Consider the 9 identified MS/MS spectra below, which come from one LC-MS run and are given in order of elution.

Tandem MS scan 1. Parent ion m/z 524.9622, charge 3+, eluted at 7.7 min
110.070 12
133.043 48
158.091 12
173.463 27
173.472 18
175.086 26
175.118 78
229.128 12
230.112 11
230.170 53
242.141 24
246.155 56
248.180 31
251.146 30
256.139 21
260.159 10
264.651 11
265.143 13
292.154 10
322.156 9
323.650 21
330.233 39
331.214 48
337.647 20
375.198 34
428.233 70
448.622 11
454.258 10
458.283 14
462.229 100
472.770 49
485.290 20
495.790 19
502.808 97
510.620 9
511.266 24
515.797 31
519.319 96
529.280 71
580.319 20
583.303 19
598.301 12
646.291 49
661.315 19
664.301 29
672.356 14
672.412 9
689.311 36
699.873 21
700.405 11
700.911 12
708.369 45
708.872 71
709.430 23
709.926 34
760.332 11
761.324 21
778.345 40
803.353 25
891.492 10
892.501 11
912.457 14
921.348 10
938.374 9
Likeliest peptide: [TMT6plex]-SHELTDK[TMT6plex]ER
Assignment confidence: fairly high
Intensity explained: 16%
Protein: Putative mitochondrial translation system protein (CTHT_0066440, G0SGI4)
Protein positions: 625-633
Organism: Chaetomium thermophilum
Observed mass: 1571.865 Da
Assignments:
175.118 → y1
331.214 → y3++
495.790 → y6++
454.258 → b2
583.303 → b3
292.154 → b3++
912.457 → b6
699.873 → b8++
158.091 → y1-NH3
110.070 → immonium H
230.170 → whole tag

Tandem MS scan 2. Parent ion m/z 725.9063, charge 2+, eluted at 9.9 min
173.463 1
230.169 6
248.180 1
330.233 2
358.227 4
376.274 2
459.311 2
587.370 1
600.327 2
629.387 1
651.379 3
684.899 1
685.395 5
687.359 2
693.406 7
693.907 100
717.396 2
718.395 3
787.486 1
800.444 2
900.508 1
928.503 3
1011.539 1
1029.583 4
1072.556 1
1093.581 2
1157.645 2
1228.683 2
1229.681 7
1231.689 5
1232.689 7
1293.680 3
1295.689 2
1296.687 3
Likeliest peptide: [TMT6plex]-QGGQSLQM[Oxidation]K[TMT6plex]
Assignment confidence: fairly high
Intensity explained: 71%
Protein: Obg-like ATPase 1 (CTHT_0053310, G0SDX2)
Protein positions: 310-318
Organism: Chaetomium thermophilum
Observed mass: 1449.798 Da
Assignments:
376.274 → y1
1093.581 → y8
358.227 → b1
600.327 → b4
687.359 → b5
800.444 → b6
928.503 → b7
459.311 → y2-CH4SO
587.370 → y3-CH4SO
787.486 → y5-CH4SO
1029.583 → y8-CH4SO
1011.539 → b8-CH4SO
330.233 → a1
900.508 → a7
693.907 → precursor-CH4SO++
717.396 → precursor-NH3++
230.169 → whole tag

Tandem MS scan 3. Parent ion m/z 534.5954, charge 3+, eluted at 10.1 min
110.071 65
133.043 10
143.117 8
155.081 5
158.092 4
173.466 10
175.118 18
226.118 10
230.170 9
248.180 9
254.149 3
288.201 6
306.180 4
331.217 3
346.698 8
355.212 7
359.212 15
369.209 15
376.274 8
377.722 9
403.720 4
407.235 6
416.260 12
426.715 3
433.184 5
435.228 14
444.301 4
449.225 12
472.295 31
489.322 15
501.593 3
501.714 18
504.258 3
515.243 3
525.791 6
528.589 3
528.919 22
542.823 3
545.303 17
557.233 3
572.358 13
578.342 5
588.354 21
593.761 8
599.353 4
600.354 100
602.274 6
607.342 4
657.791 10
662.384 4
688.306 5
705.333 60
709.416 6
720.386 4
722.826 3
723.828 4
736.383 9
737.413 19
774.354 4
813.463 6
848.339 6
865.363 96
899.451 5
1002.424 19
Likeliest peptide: [TMT6plex]-ELQHC[Carbamidomethyl]C[Carbamidomethyl]EQLR
Assignment confidence: high
Intensity explained: 74%
Protein: PAP-associated domain-containing protein (CTHT_0032240, G0S550)
Protein positions: 579-588
Organism: Chaetomium thermophilum
Observed mass: 1600.764 Da
Assignments:
175.118 → y1
288.201 → y2
416.260 → y3
545.303 → y4
705.333 → y5
865.363 → y6
433.184 → y6++
1002.424 → y7
501.714 → y7++
359.212 → b1
472.295 → b2
600.354 → b3
737.413 → b4
369.209 → b4++
449.225 → b5++
593.761 → b7++
657.791 → b8++
158.092 → y1-NH3
688.306 → y5-NH3
848.339 → y6-NH3
557.233 → y8-NH3++
720.386 → b4-NH3
331.217 → a1
444.301 → a2
572.358 → a3
709.416 → a4
528.589 → precursor-H2O+++
528.919 → precursor-NH3+++
110.071 → immonium H
133.043 → immonium C(cam)
230.170 → whole tag

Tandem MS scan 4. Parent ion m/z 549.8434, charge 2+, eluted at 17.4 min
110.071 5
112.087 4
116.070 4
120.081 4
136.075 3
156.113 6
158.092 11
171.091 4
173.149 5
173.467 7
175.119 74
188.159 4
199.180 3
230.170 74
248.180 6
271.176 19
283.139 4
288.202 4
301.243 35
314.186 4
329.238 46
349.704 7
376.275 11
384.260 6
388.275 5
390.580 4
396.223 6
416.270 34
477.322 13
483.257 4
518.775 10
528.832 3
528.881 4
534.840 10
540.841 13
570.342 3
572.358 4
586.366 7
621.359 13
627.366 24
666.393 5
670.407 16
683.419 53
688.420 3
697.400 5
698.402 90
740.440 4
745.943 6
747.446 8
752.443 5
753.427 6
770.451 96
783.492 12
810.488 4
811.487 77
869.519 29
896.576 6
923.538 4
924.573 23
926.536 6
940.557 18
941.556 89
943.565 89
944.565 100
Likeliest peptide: [TMT6plex]-VSPGGALLR
Assignment confidence: high
Intensity explained: 60%
Protein: Uncharacterized protein (CTHT_0038060, G0S898)
Protein positions: 6-14
Organism: Chaetomium thermophilum
Observed mass: 1097.672 Da
Assignments:
175.119 → y1
288.202 → y2
586.366 → y6
683.419 → y7
770.451 → y8
329.238 → b1
416.270 → b2
570.342 → b4
627.366 → b5
698.402 → b6
811.487 → b7
924.573 → b8
158.092 → y1-NH3
271.176 → y2-NH3
384.260 → y3-NH3
666.393 → y7-NH3
752.443 → y8-H2O
753.427 → y8-NH3
301.243 → a1
388.275 → a2
670.407 → a6
783.492 → a7
896.576 → a8
540.841 → precursor-H2O++
283.139 → internal PGGA
396.223 → internal PGGAL
112.087 → immonium R-NH3
230.170 → whole tag

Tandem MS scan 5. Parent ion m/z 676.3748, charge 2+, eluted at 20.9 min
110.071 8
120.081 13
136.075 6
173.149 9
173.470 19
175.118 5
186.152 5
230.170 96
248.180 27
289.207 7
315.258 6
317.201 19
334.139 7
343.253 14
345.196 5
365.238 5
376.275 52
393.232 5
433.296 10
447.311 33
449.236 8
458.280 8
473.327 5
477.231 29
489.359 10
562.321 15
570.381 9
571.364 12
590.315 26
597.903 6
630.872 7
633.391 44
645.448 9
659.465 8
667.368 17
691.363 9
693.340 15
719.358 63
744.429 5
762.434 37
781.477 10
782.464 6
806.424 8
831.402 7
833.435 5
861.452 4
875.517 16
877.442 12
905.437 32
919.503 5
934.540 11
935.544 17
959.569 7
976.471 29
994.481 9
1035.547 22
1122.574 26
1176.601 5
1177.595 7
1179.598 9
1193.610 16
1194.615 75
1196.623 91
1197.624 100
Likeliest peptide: [TMT6plex]-SC[Carbamidomethyl]IEWAK[TMT6plex]
Assignment confidence: high
Intensity explained: 47%
Protein: PCI domain-containing protein (CTHT_0005900, G0RY95)
Protein positions: 112-118
Organism: Chaetomium thermophilum
Observed mass: 1350.735 Da
Assignments:
376.275 → y1
447.311 → y2
633.391 → y3
762.434 → y4
875.517 → y5
1035.547 → y6
317.201 → b1
477.231 → b2
590.315 → b3
719.358 → b4
905.437 → b5
976.471 → b6
744.429 → y4-H2O
289.207 → a1
449.236 → a2
562.321 → a3
691.363 → a4
877.442 → a5
667.368 → precursor-H2O++
230.170 → whole tag

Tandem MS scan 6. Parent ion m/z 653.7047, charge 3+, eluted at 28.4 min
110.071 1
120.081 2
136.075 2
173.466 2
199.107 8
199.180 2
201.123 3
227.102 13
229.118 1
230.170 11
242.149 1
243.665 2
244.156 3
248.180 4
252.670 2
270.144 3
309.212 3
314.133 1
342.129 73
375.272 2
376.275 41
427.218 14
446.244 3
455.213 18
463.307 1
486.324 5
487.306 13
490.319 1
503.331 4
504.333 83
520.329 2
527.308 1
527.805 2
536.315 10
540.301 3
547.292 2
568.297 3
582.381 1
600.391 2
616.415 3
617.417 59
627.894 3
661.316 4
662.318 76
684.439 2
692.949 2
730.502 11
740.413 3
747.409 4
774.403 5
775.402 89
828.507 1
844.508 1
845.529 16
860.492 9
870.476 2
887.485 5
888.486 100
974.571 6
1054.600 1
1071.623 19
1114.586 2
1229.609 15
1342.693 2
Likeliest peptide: [TMT6plex]-SETDLLPEDIIQK[TMT6plex]
Assignment confidence: high
Intensity explained: 91%
Protein: Putative actin binding protein (CTHT_0059400, G0SER2)
Protein positions: 138-150
Organism: Chaetomium thermophilum
Observed mass: 1958.092 Da
Assignments:
376.275 → y1
504.333 → y2
252.670 → y2++
617.417 → y3
309.212 → y3++
730.502 → y4
845.529 → y5
974.571 → y6
1071.623 → y7
536.315 → y7++
446.244 → b2
547.292 → b3
662.318 → b4
775.402 → b5
888.486 → b6
1114.586 → b8
1229.609 → b9
1342.693 → b10
486.324 → y2-H2O
487.306 → y2-NH3
244.156 → y2-NH3++
600.391 → y3-NH3
828.507 → y5-NH3
1054.600 → y7-NH3
527.308 → y7-H2O++
527.805 → y7-NH3++
870.476 → b6-H2O
747.409 → a5
860.492 → a6
199.107 → internal PE-CO
201.123 → internal DL-CO
227.102 → internal PE
229.118 → internal DL
242.149 → internal IQ
342.129 → internal PED
455.213 → internal LPED
568.297 → internal PEDII
230.170 → whole tag

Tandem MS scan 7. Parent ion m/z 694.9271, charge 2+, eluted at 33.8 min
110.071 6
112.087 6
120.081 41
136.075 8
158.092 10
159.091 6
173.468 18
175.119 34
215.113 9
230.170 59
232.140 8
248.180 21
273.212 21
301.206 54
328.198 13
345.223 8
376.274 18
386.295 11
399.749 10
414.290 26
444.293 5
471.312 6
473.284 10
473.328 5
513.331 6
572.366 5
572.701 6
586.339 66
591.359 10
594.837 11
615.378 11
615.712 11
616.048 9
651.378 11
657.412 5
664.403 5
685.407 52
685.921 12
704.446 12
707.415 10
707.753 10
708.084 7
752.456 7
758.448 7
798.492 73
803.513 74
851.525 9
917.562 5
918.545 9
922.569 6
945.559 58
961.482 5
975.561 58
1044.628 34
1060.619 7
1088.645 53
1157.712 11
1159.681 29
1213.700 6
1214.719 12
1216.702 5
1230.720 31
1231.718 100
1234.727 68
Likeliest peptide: [TMT6plex]-AIGDVIFVLGR
Assignment confidence: high
Intensity explained: 63%
Protein: Uncharacterized protein (CTHT_0045720, G0S9F7)
Protein positions: 485-495
Organism: Chaetomium thermophilum
Observed mass: 1387.840 Da
Assignments:
175.119 → y1
232.140 → y2
345.223 → y3
444.293 → y4
591.359 → y5
704.446 → y6
803.513 → y7
918.545 → y8
975.561 → y9
1088.645 → y10
301.206 → b1
414.290 → b2
471.312 → b3
586.339 → b4
685.407 → b5
798.492 → b6
945.559 → b7
1044.628 → b8
1157.712 → b9
158.092 → y1-NH3
215.113 → y2-NH3
328.198 → y3-NH3
273.212 → a1
386.295 → a2
657.412 → a5
917.562 → a7
685.921 → precursor-H2O++
112.087 → immonium R-NH3
120.081 → immonium F
230.170 → whole tag

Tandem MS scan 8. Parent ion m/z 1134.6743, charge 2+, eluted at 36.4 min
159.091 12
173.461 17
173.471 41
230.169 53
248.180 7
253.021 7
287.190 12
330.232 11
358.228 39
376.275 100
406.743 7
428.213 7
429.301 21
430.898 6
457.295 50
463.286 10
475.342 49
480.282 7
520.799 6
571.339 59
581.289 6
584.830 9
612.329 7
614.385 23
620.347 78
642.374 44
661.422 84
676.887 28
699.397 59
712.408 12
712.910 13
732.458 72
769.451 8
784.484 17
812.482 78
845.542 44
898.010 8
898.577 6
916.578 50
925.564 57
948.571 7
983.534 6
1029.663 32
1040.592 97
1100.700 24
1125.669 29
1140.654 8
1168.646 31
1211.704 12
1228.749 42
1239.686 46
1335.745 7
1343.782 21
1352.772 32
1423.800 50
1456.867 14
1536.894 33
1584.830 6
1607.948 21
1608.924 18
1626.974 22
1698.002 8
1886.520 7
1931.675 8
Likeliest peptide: [TMT6plex]-GAVNAGLLDQALALAWVK[TMT6plex]
Assignment confidence: high
Intensity explained: 79%
Protein: Carboxylic ester hydrolase (CTHT_0031800, G0S4V4)
Protein positions: 218-235
Organism: Chaetomium thermophilum
Observed mass: 2267.334 Da
Assignments:
376.275 → y1
475.342 → y2
661.422 → y3
732.458 → y4
845.542 → y5
916.578 → y6
1029.663 → y7
1100.700 → y8
1228.749 → y9
1343.782 → y10
1456.867 → y11
1626.974 → y13
1698.002 → y14
287.190 → b1
358.228 → b2
457.295 → b3
571.339 → b4
642.374 → b5
699.397 → b6
812.482 → b7
925.564 → b8
1040.592 → b9
1168.646 → b10
1239.686 → b11
1352.772 → b12
1423.800 → b13
1536.894 → b14
898.010 → y15-NH3++
1335.745 → b12-NH3
330.232 → a2
429.301 → a3
784.484 → a7
1140.654 → a10
1125.669 → precursor-H2O++
428.213 → internal LDQA
159.091 → immonium W
230.169 → whole tag

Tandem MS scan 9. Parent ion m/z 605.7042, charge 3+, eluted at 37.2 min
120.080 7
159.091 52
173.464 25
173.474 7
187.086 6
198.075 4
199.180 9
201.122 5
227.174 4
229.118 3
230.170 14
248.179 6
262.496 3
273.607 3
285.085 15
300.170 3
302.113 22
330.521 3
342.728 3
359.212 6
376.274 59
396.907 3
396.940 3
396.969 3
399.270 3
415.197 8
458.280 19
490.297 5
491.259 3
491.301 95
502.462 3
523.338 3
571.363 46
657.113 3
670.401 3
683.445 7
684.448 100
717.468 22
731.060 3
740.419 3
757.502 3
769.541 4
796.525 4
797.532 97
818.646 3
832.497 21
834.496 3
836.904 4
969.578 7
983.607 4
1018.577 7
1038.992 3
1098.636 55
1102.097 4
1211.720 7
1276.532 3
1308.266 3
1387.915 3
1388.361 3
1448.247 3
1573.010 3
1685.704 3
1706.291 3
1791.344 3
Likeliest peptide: [TMT6plex]-EVILLWDLIDK[TMT6plex]
Assignment confidence: high
Intensity explained: 78%
Protein: DNA replication licensing factor MCM2 (CTHT_0063200, G0SEB9)
Protein positions: 412-422
Organism: Chaetomium thermophilum
Observed mass: 1814.091 Da
Assignments:
376.274 → y1
491.301 → y2
717.468 → y4
832.497 → y5
1018.577 → y6
359.212 → b1
458.280 → b2
571.363 → b3
684.448 → b4
797.532 → b5
983.607 → b6
1098.636 → b7
1211.720 → b8
769.541 → a5
199.180 → internal IL-CO
201.122 → internal DL-CO
227.174 → internal IL
229.118 → internal DL
300.170 → internal LW
302.113 → internal WD
415.197 → internal LWD
159.091 → immonium W
230.170 → whole tag

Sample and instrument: Sample organism: Thermochaetoides thermophila. The sample: strain: CGMCC 3.17990; material: mycelium; medium: CCM medium; time: 3 days growth; temperature: 30, 50 and 55 °C mixed in one TMT set; fraction: 8. The enzyme used for digestion was trypsin. MS instrument: Q Exactive Plus | fragmentation: HCD.